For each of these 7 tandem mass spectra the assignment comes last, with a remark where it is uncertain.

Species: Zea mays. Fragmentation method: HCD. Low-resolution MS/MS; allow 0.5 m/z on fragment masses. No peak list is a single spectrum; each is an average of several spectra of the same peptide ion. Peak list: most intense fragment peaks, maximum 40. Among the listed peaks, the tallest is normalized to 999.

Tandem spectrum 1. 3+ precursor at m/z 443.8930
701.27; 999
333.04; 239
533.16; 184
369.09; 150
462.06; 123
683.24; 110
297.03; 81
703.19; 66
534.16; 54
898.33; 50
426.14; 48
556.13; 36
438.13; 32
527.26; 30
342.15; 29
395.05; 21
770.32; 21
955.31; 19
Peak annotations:
- 701.27: y7
- 333.04: y3
- 533.16: y5
- 462.06: y4
- 683.24: y7-H2O
- 534.16: y5 M+1
- 898.33: y9-H2O
- 438.13: precursor-H2O+++
- 342.15: y7-H2O++
Candidate: VGEQSKPAAEGEK [0.90]
Modifications: none

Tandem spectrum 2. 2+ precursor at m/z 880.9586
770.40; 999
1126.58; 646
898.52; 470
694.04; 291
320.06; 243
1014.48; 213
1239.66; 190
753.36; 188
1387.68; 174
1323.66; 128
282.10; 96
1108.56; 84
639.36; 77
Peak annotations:
- 770.40: y8
- 1126.58: y11
- 898.52: y9
- 694.04: y13++
- 1239.66: y12
- 753.36: y8-NH3
- 1387.68: b13
- 1108.56: y11-H2O
Candidate: TTGDM[Oxidation]ILDKPLADIGGK [0.90]
Modifications: oxidation on M5

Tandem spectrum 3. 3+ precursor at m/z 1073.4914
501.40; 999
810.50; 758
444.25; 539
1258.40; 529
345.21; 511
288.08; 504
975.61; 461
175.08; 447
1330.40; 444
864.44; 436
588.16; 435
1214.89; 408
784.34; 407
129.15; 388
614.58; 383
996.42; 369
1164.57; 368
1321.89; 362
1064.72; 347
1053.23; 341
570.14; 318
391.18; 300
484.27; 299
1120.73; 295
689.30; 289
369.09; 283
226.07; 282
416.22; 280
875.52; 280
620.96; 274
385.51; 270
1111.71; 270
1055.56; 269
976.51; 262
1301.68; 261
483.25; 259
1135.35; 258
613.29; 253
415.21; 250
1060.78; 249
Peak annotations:
- 501.40: y5
- 810.50: y8
- 444.25: y4
- 1258.40: y24++
- 345.21: y3
- 288.08: y2
- 175.08: y1 or b2
- 1330.40: y26++
- 1214.89: y23++
- 784.34: y15++
- 614.58: y6
- 1164.57: y22++
- 391.18: b4-H3PO4
- 484.27: y5-NH3
- 1120.73: y21++
- 875.52: b17++
- 1111.71: y21-H2O++
- 1301.68: y25++
- 483.25: y5-H2O
Candidate: SSS[Phospho]FAGSSTSTSNNEKPTSENNNPVLGVGLR [0.35]; or SS[Phospho]SFAGSSTSTSNNEKPTSENNNPVLGVGLR [0.30]; or S[Phospho]SSFAGSSTSTSNNEKPTSENNNPVLGVGLR [0.15]; or SSSFAGS[Phospho]STSTSNNEKPTSENNNPVLGVGLR [0.05]; or something else [0.15]
Positional isomers that this scan does not fully resolve.

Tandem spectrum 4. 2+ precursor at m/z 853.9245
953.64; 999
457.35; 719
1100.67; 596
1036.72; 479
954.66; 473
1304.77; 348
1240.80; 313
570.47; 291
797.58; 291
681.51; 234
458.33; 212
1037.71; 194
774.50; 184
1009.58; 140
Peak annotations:
- 953.64: y9
- 457.35: y4
- 1100.67: y10
- 954.66: y9 M+1
- 1304.77: y12
- 570.47: y5
- 797.58: y7
- 681.51: y6-NH3
- 458.33: y4 M+1
- 1009.58: b10
Candidate: SEGEGFM[Oxidation]VGVQINPVK [0.90]
Modifications: oxidation on M7

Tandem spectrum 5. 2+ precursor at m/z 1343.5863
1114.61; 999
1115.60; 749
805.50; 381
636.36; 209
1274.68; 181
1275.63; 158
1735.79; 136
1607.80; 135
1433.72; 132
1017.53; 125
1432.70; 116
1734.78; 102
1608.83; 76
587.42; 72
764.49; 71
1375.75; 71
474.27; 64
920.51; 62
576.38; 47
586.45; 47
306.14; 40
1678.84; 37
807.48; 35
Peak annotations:
- 1114.61: y10
- 1115.60: y10 M+1
- 805.50: y7
- 1274.68: y11
- 1275.63: y11 M+1
- 1017.53: y9
- 1432.70: y13
- 1734.78: y17
- 587.42: b6-NH3
- 764.49: b7
- 1375.75: y12
- 474.27: b5-NH3
- 920.51: y8
- 576.38: a6
- 586.45: b6-H2O
- 306.14: b3
Candidate: SFAQGIC[Carbamidomethyl]STGASSGTC[Carbamidomethyl]PPDAVATC[Carbamidomethyl]QR [0.90]
Modifications: carbamidomethylation on C7, carbamidomethylation on C16 and carbamidomethylation on C24

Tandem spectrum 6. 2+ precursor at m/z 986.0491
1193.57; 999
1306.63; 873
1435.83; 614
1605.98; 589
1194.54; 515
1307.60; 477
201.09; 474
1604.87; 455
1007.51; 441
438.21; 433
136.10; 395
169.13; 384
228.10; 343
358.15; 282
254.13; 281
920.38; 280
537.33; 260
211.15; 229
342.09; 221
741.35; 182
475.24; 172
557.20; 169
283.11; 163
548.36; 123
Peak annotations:
- 1193.57: y10
- 1306.63: y11
- 1194.54: y10 M+1
- 1307.60: y11 M+1
- 1604.87: y14
- 1007.51: y8
- 136.10: imm. Y
- 169.13: a2
- 254.13: b3
- 920.38: y7
- 537.33: b6
Candidate: VPGLGLQLDASELNLLYR [0.90]
Modifications: none

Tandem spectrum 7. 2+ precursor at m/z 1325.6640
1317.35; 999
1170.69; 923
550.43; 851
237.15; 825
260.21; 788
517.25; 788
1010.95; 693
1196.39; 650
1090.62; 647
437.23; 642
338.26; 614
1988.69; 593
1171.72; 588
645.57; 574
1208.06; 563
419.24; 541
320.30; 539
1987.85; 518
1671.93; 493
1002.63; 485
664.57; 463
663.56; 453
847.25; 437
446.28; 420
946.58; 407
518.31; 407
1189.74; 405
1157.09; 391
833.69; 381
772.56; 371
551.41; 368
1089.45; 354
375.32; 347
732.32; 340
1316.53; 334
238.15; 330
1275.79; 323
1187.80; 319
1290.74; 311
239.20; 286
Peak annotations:
- 550.43: b5
- 237.15: b2
- 260.21: y2
- 517.25: y5
- 1010.95: b18++
- 1090.62: y10
- 437.23: b4
- 338.26: b3
- 1988.69: y18 M+1
- 645.57: b6-H2O or y12++
- 1208.06: y22++
- 419.24: b4-H2O
- 320.30: b3-H2O
- 1987.85: y18
- 1671.93: y15
- 663.56: b6
- 446.28: y4
- 946.58: b17++
- 1189.74: y11
- 1157.09: y21++
- 551.41: b5 M+1
- 375.32: y3
- 732.32: b7-H2O
- 1316.53: precursor-H2O++
- 1290.74: y12
Candidate: VHTVLISTQHDETVTN[Deamidated]DEIAADLK [0.98]
Modifications: deamidation on N16